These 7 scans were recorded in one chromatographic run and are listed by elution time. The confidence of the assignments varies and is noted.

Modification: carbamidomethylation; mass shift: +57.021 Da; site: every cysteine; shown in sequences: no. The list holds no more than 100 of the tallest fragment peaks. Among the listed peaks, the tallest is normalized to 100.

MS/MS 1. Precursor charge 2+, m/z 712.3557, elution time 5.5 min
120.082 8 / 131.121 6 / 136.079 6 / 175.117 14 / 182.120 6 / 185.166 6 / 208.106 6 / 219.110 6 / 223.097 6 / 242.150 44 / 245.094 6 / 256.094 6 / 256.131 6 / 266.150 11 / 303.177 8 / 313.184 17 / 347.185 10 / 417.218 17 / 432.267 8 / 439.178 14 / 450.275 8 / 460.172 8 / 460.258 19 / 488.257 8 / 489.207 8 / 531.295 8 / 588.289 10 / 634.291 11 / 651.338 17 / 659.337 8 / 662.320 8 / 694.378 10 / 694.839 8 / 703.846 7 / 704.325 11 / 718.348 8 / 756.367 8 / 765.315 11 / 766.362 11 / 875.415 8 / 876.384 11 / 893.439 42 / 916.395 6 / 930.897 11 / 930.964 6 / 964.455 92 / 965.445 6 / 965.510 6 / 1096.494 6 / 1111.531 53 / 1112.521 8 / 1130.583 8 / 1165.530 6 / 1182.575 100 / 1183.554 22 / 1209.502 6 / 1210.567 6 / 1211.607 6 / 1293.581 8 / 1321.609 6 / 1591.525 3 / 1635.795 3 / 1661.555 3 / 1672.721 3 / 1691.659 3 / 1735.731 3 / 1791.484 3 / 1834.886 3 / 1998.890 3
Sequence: LQAFAQNYANQR [very strong]
Molecular formula: C62H94N20O19
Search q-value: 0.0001
Matched peaks: y10 1182.575; y8 964.455; y9 1111.531; b2 242.150; y7 893.439; b4 460.258; b3 313.184; y3 417.218; y1 175.117; y5-NH3 634.291; y7-NH3 876.384; y4 488.257; immonium F 120.082; y2 303.177; b5 531.295; b7-NH3 756.367; y11-NH3 1293.581; precursor-NH3++ 703.846; y10-NH3 1165.530

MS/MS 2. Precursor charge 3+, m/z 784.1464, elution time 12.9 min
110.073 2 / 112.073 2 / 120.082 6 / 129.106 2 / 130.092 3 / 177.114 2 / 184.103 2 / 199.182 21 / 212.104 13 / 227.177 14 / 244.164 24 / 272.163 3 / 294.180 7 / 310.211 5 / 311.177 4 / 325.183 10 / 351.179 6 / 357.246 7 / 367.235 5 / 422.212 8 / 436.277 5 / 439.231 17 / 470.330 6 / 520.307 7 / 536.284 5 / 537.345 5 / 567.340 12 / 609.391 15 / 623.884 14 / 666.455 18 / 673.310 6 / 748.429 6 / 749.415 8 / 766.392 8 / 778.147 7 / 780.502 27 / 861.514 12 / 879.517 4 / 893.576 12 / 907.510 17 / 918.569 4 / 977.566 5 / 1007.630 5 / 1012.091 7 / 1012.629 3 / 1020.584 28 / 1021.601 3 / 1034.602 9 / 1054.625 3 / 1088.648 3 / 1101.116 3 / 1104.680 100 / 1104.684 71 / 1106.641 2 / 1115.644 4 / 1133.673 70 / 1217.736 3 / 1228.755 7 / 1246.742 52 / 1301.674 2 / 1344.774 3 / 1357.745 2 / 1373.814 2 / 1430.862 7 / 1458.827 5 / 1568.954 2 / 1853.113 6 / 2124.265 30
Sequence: LLTGITIAHGGVIPNINPVLLPK [very strong]
Molecular formula: C110H188N28O28
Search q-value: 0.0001
Matched peaks: y10 1104.680; b12 1133.673; b13 1246.742; y21 2124.265; y7 780.502; y2 244.164; a2 199.182; y6 666.455; PNIN internal 439.231; y11++ 609.391; b13++ 623.884; b2 227.177; PN internal 212.104; b12++ 567.340; y8 893.576; b11 1034.602; y20++ 1012.091; precursor-H2O+++ 778.147; b13-H2O 1228.755; y3 357.246; y14 1430.862; y18 1853.113; y4 470.330; HGGV internal 351.179; y9 1007.630; PNINP internal 536.284; b3-H2O 310.211; b4-H2O 367.235; b10 977.566; b12-H2O 1115.644; LTG internal 272.163; immonium H 110.073

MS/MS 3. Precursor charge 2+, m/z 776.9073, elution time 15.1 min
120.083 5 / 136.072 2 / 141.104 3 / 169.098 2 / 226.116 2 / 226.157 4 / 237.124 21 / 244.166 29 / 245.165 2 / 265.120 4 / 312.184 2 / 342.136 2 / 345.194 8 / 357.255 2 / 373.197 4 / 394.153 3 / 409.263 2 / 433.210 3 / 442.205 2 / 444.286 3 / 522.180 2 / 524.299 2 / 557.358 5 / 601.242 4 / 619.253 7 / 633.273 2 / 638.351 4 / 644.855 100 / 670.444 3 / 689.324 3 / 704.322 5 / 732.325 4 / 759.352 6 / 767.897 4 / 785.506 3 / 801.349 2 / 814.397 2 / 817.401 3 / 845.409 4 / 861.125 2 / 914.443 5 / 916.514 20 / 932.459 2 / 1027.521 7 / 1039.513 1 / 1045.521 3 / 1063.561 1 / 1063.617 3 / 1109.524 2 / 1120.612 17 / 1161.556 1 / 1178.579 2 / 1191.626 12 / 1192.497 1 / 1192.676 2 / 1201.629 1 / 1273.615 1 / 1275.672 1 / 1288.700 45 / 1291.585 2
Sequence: TYPAGFMDIISIPK [very strong]
Molecular formula: C73H113N15O20S
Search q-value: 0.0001
Matched peaks: y12++ 644.855; y12 1288.700; y2 244.166; a2 237.124; y8 916.514; y10 1120.612; y11 1191.626; PAGFMD internal 619.253; immonium F 120.083; y5 557.358; y2-H2O 226.157; b2 265.120; precursor-H2O++ 767.897; b4 433.210; y6 670.444; PA-CO internal 141.104; y4 444.286; PA internal 169.098; y3 357.255; b10 1109.524

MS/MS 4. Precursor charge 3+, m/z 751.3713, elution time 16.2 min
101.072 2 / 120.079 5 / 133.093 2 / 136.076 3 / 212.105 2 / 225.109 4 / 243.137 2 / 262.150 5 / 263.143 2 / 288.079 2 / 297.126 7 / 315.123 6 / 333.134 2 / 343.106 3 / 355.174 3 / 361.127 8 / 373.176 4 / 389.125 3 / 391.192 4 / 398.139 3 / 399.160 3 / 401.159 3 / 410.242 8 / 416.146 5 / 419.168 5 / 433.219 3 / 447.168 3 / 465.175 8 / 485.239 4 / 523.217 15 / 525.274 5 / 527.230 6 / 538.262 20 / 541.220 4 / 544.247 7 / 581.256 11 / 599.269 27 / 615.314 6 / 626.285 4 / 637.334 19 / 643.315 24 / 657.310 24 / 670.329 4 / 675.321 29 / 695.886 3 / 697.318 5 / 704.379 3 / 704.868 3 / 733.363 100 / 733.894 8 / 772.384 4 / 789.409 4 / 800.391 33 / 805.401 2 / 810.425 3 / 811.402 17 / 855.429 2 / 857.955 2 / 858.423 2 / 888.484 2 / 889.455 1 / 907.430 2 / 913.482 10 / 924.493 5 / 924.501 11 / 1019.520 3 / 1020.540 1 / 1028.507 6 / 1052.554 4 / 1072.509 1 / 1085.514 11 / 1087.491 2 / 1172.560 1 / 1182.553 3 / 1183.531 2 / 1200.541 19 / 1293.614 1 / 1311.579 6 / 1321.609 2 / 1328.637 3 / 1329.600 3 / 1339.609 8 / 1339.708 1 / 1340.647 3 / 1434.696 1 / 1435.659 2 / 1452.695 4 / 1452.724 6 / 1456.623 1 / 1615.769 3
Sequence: NPFGQVPALQDGDLYVFESR [very strong]
Molecular formula: C102H150N26O32
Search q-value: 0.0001
Matched peaks: y6 800.391; b6 643.315; y4 538.262; y10 1200.541; y5 637.334; b8 811.402; y9 1085.514; y7 913.482; b13 1339.609; PALQ internal 410.242; b5 544.247; y8 1028.507; b5-NH3 527.230; b14 1452.724; y11-NH3 1311.579; y2 262.150; immonium F 120.079; b9 924.493; b6-NH3 626.285; y3 391.192; b10 1052.554; y11 1328.637; b4-NH3 399.160; y10-H2O 1182.553; immonium Y 136.076; b15 1615.769; y14++ 805.401; immonium Q 101.072; b2 212.105; b13-H2O 1321.609; y10-NH3 1183.531; b14-NH3 1435.659; b14-H2O 1434.696

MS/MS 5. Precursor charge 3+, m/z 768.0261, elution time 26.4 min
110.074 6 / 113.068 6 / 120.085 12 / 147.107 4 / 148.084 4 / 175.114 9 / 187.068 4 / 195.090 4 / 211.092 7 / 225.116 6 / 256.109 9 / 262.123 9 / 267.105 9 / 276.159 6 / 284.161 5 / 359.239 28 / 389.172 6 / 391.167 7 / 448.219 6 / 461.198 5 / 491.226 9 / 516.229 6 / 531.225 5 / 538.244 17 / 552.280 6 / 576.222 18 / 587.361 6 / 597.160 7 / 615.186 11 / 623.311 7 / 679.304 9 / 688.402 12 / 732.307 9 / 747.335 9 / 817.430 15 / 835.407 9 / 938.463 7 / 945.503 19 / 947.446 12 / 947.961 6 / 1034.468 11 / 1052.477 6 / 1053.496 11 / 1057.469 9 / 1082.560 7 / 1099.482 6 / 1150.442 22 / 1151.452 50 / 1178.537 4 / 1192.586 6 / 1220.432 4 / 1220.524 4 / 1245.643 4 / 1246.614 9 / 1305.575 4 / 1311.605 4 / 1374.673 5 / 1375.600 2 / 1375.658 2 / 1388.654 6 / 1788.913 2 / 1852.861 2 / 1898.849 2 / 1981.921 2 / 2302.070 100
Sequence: FNFSHGTHEYHQETLDALR [very strong]
Molecular formula: C102H144N30O32
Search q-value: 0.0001
Matched peaks: precursor 2302.070; y3 359.239; y8 945.503; y7 817.430; y16++ 947.446; y6 688.402; b2 262.123; y14++ 835.407; b9 1057.469; y10++ 623.311; y9 1082.560; y5 587.361; THEY internal 531.225; y11 1374.673; b10 1220.524; y10 1245.643

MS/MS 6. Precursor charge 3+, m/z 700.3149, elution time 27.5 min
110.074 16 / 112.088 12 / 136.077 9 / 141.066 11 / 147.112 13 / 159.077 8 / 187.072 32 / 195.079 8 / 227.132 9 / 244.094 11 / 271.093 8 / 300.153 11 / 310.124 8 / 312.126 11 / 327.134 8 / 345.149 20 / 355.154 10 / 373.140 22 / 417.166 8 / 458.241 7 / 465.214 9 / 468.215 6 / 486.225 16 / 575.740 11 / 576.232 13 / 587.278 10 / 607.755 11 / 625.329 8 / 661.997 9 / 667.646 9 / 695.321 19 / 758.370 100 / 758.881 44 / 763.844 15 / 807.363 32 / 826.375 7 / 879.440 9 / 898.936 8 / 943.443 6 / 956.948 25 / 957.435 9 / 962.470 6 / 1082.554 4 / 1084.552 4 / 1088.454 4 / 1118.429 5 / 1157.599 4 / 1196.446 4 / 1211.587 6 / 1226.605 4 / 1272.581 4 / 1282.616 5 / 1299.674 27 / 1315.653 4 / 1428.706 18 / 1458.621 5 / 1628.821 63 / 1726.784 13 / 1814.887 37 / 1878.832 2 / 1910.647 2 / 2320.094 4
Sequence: GEGEISEASEEQIRELS[Phospho]R [moderate]; GEGEISEAS[Phospho]EEQIRELSR [very weak]
These differ only in where the modification sits.
Matched peaks for the first candidate: y13-H3PO4++ 758.370; y14-H3PO4 1628.821; y16-H3PO4 1814.887; b2 187.072; y13++ 807.363; y11-H3PO4 1299.674; y16++ 956.948; b4 373.140; y12-H3PO4 1428.706; b5 486.225; y12++ 763.844; y14 1726.784; immonium R-NH3 112.088; b3 244.094; precursor-H3PO4+++ 667.646; y15-H3PO4++ 879.440; a2 159.077; EASE internal 417.166; b5-H2O 468.215; b11 1118.429

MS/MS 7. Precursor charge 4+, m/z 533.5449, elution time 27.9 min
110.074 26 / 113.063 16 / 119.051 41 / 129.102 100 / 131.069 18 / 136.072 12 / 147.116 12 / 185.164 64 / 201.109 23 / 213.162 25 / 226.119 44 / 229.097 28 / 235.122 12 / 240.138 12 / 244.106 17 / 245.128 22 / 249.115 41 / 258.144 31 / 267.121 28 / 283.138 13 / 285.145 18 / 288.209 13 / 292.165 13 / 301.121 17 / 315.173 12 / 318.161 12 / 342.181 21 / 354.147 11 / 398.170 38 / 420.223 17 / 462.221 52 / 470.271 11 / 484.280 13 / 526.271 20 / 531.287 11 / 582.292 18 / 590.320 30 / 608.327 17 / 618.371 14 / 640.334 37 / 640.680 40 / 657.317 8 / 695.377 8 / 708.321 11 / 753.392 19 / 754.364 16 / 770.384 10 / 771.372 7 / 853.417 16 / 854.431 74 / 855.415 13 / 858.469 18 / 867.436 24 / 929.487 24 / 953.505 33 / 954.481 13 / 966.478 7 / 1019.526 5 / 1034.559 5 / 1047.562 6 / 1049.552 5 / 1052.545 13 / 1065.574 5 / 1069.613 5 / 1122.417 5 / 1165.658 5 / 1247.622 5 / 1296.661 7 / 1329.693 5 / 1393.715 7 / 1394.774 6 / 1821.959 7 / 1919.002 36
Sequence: VIPGAGDKPMIVVTYKGEEK [strong]
Molecular formula: C96H159N23O29S
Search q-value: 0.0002
Matched peaks: y1-H2O 129.102; y7 854.431; a2 185.164; y4 462.221; PGA internal 226.119; PGAGD internal 398.170; y18+++ 640.334; y18 1919.002; y8 953.505; y2-H2O 258.144; y5 590.320; b2 213.162; PGAGDK internal 526.271; y6 753.392; y9 1052.545; y1 147.116; b11-H2O++ 531.287; y12 1393.715; y17 1821.959; y9-H2O 1034.559; y10 1165.658

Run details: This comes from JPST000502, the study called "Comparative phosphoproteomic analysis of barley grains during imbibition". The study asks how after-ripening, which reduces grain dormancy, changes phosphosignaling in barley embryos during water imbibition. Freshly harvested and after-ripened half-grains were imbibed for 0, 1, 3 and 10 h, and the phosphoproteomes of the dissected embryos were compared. Embryos from imbibed half-grains were extracted in 8 M urea, digested with Lys-C and trypsin, and SDB-XC desalted. Phosphopeptides were enriched by HAMMOC titania tips and analysed by LC-MS/MS on a TripleTOF 5600. Conditions of this sample: organism: Hordeum vulgare; strain: Golden Promise; material: embryo; extract: phosphopeptide enrichment (HAMMOC, titania). The protein sample was treated with trypsin for digestion. The mass spectrometer used for acquisition was TripleTOF 5600.